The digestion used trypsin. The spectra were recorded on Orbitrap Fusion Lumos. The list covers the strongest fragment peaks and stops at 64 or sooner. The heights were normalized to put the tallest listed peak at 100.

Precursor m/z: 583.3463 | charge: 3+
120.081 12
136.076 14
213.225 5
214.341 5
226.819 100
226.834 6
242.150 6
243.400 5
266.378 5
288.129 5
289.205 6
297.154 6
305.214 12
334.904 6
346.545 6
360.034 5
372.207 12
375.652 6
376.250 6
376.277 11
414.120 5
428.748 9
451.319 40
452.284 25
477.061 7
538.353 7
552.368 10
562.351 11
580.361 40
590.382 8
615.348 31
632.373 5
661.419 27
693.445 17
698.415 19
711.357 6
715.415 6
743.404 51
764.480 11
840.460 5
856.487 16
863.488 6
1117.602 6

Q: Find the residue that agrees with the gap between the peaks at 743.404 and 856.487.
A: The difference is 113.083, which corresponds to leucine or isoleucine (L/I), residue mass 113.084.

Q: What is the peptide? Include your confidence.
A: (+304.21)-FYQLQAIEK(+304.21) [99%]

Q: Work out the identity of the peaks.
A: b3 743.404 | y1 451.319 | y2 580.361 | b2 615.348 | b1 452.284 | y3 693.445 | b4 856.487 | immonium Y 136.076 | tag ion 305.214 | immonium F 120.081 | y2-H2O 562.351 | y4 764.480 | int QL 242.150 | a3 715.415